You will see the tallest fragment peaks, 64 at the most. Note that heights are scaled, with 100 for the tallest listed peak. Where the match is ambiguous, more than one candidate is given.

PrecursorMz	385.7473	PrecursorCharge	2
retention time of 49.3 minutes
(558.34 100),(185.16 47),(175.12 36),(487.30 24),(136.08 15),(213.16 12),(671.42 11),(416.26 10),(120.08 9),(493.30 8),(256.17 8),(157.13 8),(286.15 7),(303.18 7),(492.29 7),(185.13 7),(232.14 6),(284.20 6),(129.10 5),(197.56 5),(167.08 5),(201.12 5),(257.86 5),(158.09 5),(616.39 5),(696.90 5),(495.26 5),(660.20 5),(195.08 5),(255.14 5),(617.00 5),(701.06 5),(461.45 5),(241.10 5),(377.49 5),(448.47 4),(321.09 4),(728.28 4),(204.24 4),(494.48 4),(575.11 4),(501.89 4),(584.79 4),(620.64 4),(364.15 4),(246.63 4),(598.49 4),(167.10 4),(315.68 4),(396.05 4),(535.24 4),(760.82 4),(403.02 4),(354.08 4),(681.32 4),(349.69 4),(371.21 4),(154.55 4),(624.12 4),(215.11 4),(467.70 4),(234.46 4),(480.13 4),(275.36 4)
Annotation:
mz,ion
175.12,y1 +R
232.14,y2 +G
303.18,y3 +A
416.26,y4 +L
487.30,y5 +A
558.34,y6 +A
671.42,y7 +L
213.16,b2 +VL
284.20,b3 +A
158.09,y1-NH3
215.11,y2-NH3
286.15,y3-NH3
185.16,a2
157.13,LA-CO internal
185.13,LA internal
256.17,LAA internal
Ranking:
* VLAALAGR [99%]
Theoretical neutral mass: 769.4810 Da
Backbone bonds with an ion: 7 of 7
Protein match: Electron transfer flavoprotein subunit beta (CHLRE_12g554953v5, A0A2K3D741)
Position in protein: 123-130
Neutral mass: 769.480 Da
Order not shown by the fragments: none

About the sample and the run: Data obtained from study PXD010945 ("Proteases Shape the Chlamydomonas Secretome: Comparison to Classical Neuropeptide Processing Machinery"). The biological material was derived from Chlamydomonas reinhardtii. The sample: material: soluble secretome of mating gametes; extract: SDS-PAGE gel slice, tryptic digest. Cleavage enzyme: trypsin. Spectrometer: Orbitrap Fusion.